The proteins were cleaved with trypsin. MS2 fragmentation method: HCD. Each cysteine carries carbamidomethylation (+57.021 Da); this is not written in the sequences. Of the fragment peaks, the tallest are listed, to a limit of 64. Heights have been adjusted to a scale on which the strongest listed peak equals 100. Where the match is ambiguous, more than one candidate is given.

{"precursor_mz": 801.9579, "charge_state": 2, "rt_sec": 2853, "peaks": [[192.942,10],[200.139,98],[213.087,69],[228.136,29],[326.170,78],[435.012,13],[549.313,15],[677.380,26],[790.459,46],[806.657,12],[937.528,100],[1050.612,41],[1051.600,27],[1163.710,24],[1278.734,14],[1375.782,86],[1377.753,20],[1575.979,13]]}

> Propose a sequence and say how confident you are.
NLPDIIFIQFLNR 99%

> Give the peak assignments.
y4 549.313 | y5 677.380 | y6 790.459 | y7 937.528 | y8 1050.612 | y9 1163.710 | y10 1278.734 | y11 1375.782 | b2 228.136 | a2 200.139 | internal-PD 213.087

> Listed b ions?
b2.

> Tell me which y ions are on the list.
y4, y5, y6, y7, y8, y9, y10 and y11.

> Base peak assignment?
Peak m/z 937.528 -> y7: the last 7 residues (FIQFLNR), charge 1+.

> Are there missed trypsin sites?
The peptide contains none.